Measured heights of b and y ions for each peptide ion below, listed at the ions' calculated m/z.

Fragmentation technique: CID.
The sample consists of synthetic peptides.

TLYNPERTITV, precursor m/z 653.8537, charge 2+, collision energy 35
- (1189.621, 0.02) <b10+>
- (1092.568, 0.19) <y9+>
- (1088.573, 0.96) <b9+>
- (975.489, 0.12) <b8+>
- (929.505, 0.26) <y8+>
- (874.442, 0.14) <b7+>
- (815.462, 0.70) <y7+>
- (718.409, 0.04) <y6+>
- (718.341, 0.04) <b6+>
- (603.330, 0.03) <y10++>
- (595.314, 1.00) <b10++>
- (589.367, 0.05) <y5+>
- (589.298, 0.05) <b5+>
- (546.788, 0.41) <y9++>
- (544.790, 0.30) <b9++>
- (492.245, 0.22) <b4+>
- (488.248, 0.13) <b8++>
- (465.256, 0.02) <y8++>
- (437.725, 0.02) <b7++>
- (433.266, 0.02) <y4+>
- (408.235, 0.05) <y7++>
- (378.202, 0.09) <b3+>
- (332.218, 0.01) <y3+>
- (295.187, 0.01) <y5++>
- (219.134, 0.35) <y2+>
- (215.139, 0.11) <b2+>

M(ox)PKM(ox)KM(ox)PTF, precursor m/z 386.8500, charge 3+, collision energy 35
- (795.356, 0.01) <b6+>
- (786.352, 0.01) <y6+>
- (648.321, 0.01) <b5+>
- (639.317, 0.01) <y5+>
- (520.226, 0.01) <b4+>
- (511.222, 0.01) <y4+>
- (506.254, 0.44) <y8++>
- (497.232, 1.00) <b8++>
- (457.727, 0.03) <y7++>
- (446.708, 0.03) <b7++>
- (398.182, 0.01) <b6++>
- (393.680, 0.01) <y6++>
- (373.190, 0.02) <b3+>
- (364.187, 0.05) <y3+>
- (324.664, 0.01) <b5++>
- (320.162, 0.01) <y5++>
- (267.134, 0.02) <y2+>
- (260.617, 0.01) <b4++>
- (245.095, 0.01) <b2+>
- (187.099, 0.01) <b3++>
- (166.086, 0.33) <y1+>

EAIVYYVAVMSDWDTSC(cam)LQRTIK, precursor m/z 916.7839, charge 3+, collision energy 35
- (1642.746, 0.01) <b14+>
- (1609.764, 0.01) <y13+>
- (1527.719, 0.01) <b13+>
- (1407.705, 0.02) <y11+>
- (1341.640, 0.01) <b12+>
- (1274.632, 0.12) <y21++>
- (1226.613, 0.03) <b11+>
- (1221.626, 0.03) <y10+>
- (1218.090, 0.53) <y20++>
- (1194.554, 0.03) <b20++>
- (1168.556, 1.00) <y19++>
- (1139.581, 0.06) <b10+>
- (1106.599, 0.04) <y9+>
- (1087.024, 0.79) <y18++>
- (1008.540, 0.09) <b9+>
- (1005.551, 0.35) <y8+>
- (1005.493, 0.35) <y17++>
- (955.959, 0.53) <y16++>
- (909.472, 0.01) <b8+>
- (870.906, 0.43) <y14++>
- (838.435, 0.08) <b7+>
- (805.386, 0.39) <y13++>
- (761.870, 0.10) <y12++>
- (758.488, 0.06) <y6+>
- (739.366, 0.07) <b6+>
- (704.356, 0.04) <y11++>
- (645.404, 0.03) <y5+>
- (611.316, 0.01) <y10++>
- (576.303, 0.04) <b5+>
- (517.346, 0.02) <y4+>
- (503.279, 0.02) <y8++>
- (413.239, 0.02) <b4+>
- (361.245, 0.01) <y3+>
- (323.206, 0.01) <y5++>
- (314.171, 0.03) <b3+>
- (260.197, 0.01) <y2+>
- (259.176, 0.01) <y4++>

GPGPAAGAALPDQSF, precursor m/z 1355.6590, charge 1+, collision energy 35
- (1298.638, 0.05) <y14+>
- (1201.585, 0.48) <y13+>
- (1190.580, 0.18) <b14+>
- (1144.563, 0.20) <y12+>
- (1103.548, 0.19) <b13+>
- (1047.510, 0.01) <y11+>
- (976.473, 0.11) <y10+>
- (975.489, 0.49) <b12+>
- (905.436, 0.12) <y9+>
- (860.462, 0.04) <b11+>
- (848.415, 0.04) <y8+>
- (777.378, 0.05) <y7+>
- (763.410, 1.00) <b10+>
- (706.341, 0.26) <y6+>
- (650.326, 0.18) <b9+>
- (593.257, 0.46) <y5+>
- (579.289, 0.08) <b8+>
- (508.251, 0.03) <b7+>
- (496.204, 0.03) <y4+>
- (451.230, 0.04) <b6+>
- (381.177, 0.01) <y3+>
- (380.193, 0.01) <b5+>

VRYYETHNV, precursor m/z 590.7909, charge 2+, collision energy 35
- (1081.506, 0.01) <y8+>
- (1063.496, 0.01) <b8+>
- (949.453, 0.27) <b7+>
- (925.405, 0.04) <y7+>
- (812.394, 0.26) <b6+>
- (762.342, 0.01) <y6+>
- (711.346, 0.36) <b5+>
- (599.278, 0.01) <y5+>
- (582.303, 0.42) <b4+>
- (541.257, 0.70) <y8++>
- (532.251, 1.00) <b8++>
- (475.230, 0.47) <b7++>
- (470.236, 0.15) <y4+>
- (463.206, 0.01) <y7++>
- (419.240, 0.01) <b3+>
- (406.701, 0.01) <b6++>
- (381.674, 0.01) <y6++>
- (369.188, 0.07) <y3+>
- (356.177, 0.01) <b5++>
- (300.143, 0.01) <y5++>
- (256.177, 0.02) <b2+>
- (232.129, 0.06) <y2+>

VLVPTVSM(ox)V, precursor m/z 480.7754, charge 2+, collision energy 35
- (861.475, 0.01) <y8+>
- (843.464, 0.16) <b8+>
- (748.391, 0.08) <y7+>
- (696.429, 0.04) <b7+>
- (649.323, 1.00) <y6+>
- (609.397, 0.70) <b6+>
- (552.270, 0.02) <y5+>
- (510.329, 0.05) <b5+>
- (451.222, 0.07) <y4+>
- (409.281, 0.02) <b4+>
- (352.154, 0.69) <y3+>
- (312.228, 0.48) <b3+>
- (265.122, 0.03) <y2+>
- (213.160, 0.29) <b2+>

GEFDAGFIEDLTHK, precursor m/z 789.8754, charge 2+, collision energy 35
- (1432.638, 0.08) <b13+>
- (1392.679, 0.05) <y12+>
- (1295.579, 0.03) <b12+>
- (1245.611, 0.15) <y11+>
- (1194.531, 0.05) <b11+>
- (1130.584, 0.41) <y10+>
- (1081.447, 0.10) <b10+>
- (1059.547, 0.95) <y9+>
- (1002.525, 0.35) <y8+>
- (966.420, 0.08) <b9+>
- (855.457, 0.69) <y7+>
- (837.378, 0.24) <b8+>
- (742.373, 0.55) <y6+>
- (724.294, 0.32) <b7+>
- (716.823, 0.02) <b13++>
- (696.843, 1.00) <y12++>
- (623.309, 0.32) <y11++>
- (613.330, 0.24) <y5+>
- (577.225, 0.08) <b6+>
- (565.796, 0.30) <y10++>
- (530.277, 0.06) <y9++>
- (520.204, 0.11) <b5+>
- (501.766, 0.01) <y8++>
- (498.303, 0.13) <y4+>
- (449.167, 0.08) <b4+>
- (428.232, 0.01) <y7++>
- (385.219, 0.09) <y3+>
- (334.140, 0.08) <b3+>
- (284.172, 0.04) <y2+>

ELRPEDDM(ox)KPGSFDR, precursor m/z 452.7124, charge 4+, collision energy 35
- (1002.420, 0.01) <b8+>
- (839.896, 0.01) <y14++>
- (817.362, 0.01) <b14++>
- (806.416, 0.01) <y7+>
- (740.357, 0.01) <b6+>
- (705.304, 0.02) <y12++>
- (686.314, 0.01) <b12++>
- (678.321, 0.04) <y6+>
- (656.777, 0.08) <y11++>
- (625.330, 0.04) <b5+>
- (592.256, 0.94) <y10++>
- (581.268, 0.01) <y5+>
- (565.761, 0.02) <b9++>
- (560.267, 0.02) <y14+++>
- (534.743, 1.00) <y9++>
- (524.246, 0.02) <y4+>
- (522.572, 0.21) <y13+++>
- (506.901, 0.01) <b13+++>
- (501.713, 0.01) <b8++>
- (496.288, 0.01) <b4+>
- (477.229, 0.65) <y8++>
- (470.538, 0.41) <y12+++>
- (438.187, 0.09) <y11+++>
- (437.214, 0.17) <y3+>
- (428.868, 0.03) <b11+++>
- (428.196, 0.07) <b7++>
- (403.711, 0.20) <y7++>
- (399.235, 0.03) <b3+>
- (395.173, 0.58) <y10+++>
- (377.510, 0.01) <b9+++>
- (370.682, 0.03) <b6++>
- (356.831, 0.58) <y9+++>
- (339.664, 0.04) <y6++>
- (318.488, 0.05) <y8+++>
- (313.169, 0.03) <b5++>
- (291.138, 0.03) <y5++>
- (290.146, 0.14) <y2+>
- (269.477, 0.01) <y7+++>
- (262.627, 0.08) <y4++>
- (243.134, 0.03) <b2+>
- (219.111, 0.06) <y3++>
- (200.121, 0.02) <b3++>
- (175.119, 0.08) <y1+>

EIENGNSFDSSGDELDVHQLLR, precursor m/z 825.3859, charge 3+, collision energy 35
- (1709.677, 0.01) <b16+>
- (1594.650, 0.01) <b15+>
- (1583.766, 0.01) <y14+>
- (1481.566, 0.01) <b14+>
- (1468.739, 0.01) <y13+>
- (1352.524, 0.01) <b13+>
- (1294.675, 0.01) <y11+>
- (1237.654, 0.01) <y10+>
- (1237.497, 0.01) <b12+>
- (1180.475, 0.01) <b11+>
- (1173.054, 0.01) <y21++>
- (1122.627, 0.04) <y9+>
- (1093.977, 0.01) <b20++>
- (1037.435, 0.02) <b19++>
- (1006.411, 0.03) <b9+>
- (993.584, 0.02) <y8+>
- (909.437, 1.00) <y16++>
- (880.500, 0.03) <y7+>
- (865.921, 0.68) <y15++>
- (792.387, 0.95) <y14++>
- (765.473, 0.05) <y6+>
- (734.873, 0.38) <y13++>
- (691.357, 0.24) <y12++>
- (666.405, 0.03) <y5+>
- (657.284, 0.02) <b6+>
- (647.841, 0.17) <y11++>
- (619.330, 0.06) <y10++>
- (561.817, 0.07) <y9++>
- (543.241, 0.02) <b5+>
- (529.346, 0.03) <y4+>
- (497.296, 0.06) <y8++>
- (486.219, 0.01) <b4+>
- (440.754, 0.05) <y7++>
- (401.287, 0.02) <y3+>
- (383.240, 0.04) <y6++>
- (372.177, 0.02) <b3+>
- (333.706, 0.02) <y5++>
- (288.203, 0.01) <y2+>
- (265.176, 0.01) <y4++>
- (243.134, 0.01) <b2+>

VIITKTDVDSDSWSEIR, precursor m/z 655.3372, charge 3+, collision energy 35
- (1460.727, 0.01) <b13+>
- (1274.647, 0.02) <b12+>
- (1187.615, 0.01) <b11+>
- (1094.475, 0.01) <y9+>
- (1072.589, 0.01) <b10+>
- (985.556, 0.03) <b9+>
- (979.448, 0.01) <y8+>
- (932.968, 0.03) <y16++>
- (895.446, 0.05) <b16++>
- (892.416, 0.02) <y7+>
- (876.426, 1.00) <y15++>
- (870.529, 0.07) <b8+>
- (838.904, 0.03) <b15++>
- (819.884, 0.16) <y14++>
- (777.389, 0.10) <y6+>
- (774.383, 0.05) <b14++>
- (771.461, 0.02) <b7+>
- (769.360, 0.02) <y13++>
- (730.867, 0.08) <b13++>
- (705.313, 0.05) <y12++>
- (690.357, 0.11) <y5+>
- (656.434, 0.01) <b6+>
- (637.827, 0.17) <b12++>
- (597.275, 0.01) <y10++>
- (594.311, 0.05) <b11++>
- (555.386, 0.01) <b5+>
- (504.278, 0.19) <y4+>
- (493.282, 0.02) <b9++>
- (490.228, 0.02) <y8++>
- (427.292, 0.02) <b4+>
- (417.246, 0.06) <y3+>
- (389.198, 0.02) <y6++>
- (386.234, 0.01) <b7++>
- (345.682, 0.02) <y5++>
- (328.721, 0.01) <b6++>
- (326.244, 0.02) <b3+>
- (288.203, 0.03) <y2+>
- (278.197, 0.01) <b5++>
- (213.160, 0.08) <b2+>

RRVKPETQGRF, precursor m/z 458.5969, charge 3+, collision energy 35
- (1061.574, 0.02) <y9+>
- (1052.596, 0.01) <b9+>
- (962.505, 0.03) <y8+>
- (834.410, 0.18) <y7+>
- (766.468, 0.02) <b6+>
- (737.358, 0.06) <y6+>
- (637.426, 0.01) <b5+>
- (609.341, 0.25) <y10++>
- (608.315, 0.60) <y5+>
- (540.373, 0.08) <b4+>
- (531.291, 0.03) <y9++>
- (526.802, 0.27) <b9++>
- (507.267, 0.23) <y4+>
- (498.291, 0.13) <b8++>
- (481.756, 0.13) <y8++>
- (417.709, 0.13) <y7++>
- (412.278, 0.15) <b3+>
- (383.738, 1.00) <b6++>
- (379.209, 0.22) <y3+>
- (322.187, 0.03) <y2+>
- (319.216, 0.02) <b5++>
- (313.210, 0.02) <b2+>
- (304.661, 0.50) <y5++>
- (270.690, 0.32) <b4++>
- (254.137, 0.03) <y4++>
- (206.643, 0.03) <b3++>
- (166.086, 0.08) <y1+>
- (157.108, 0.09) <b2++>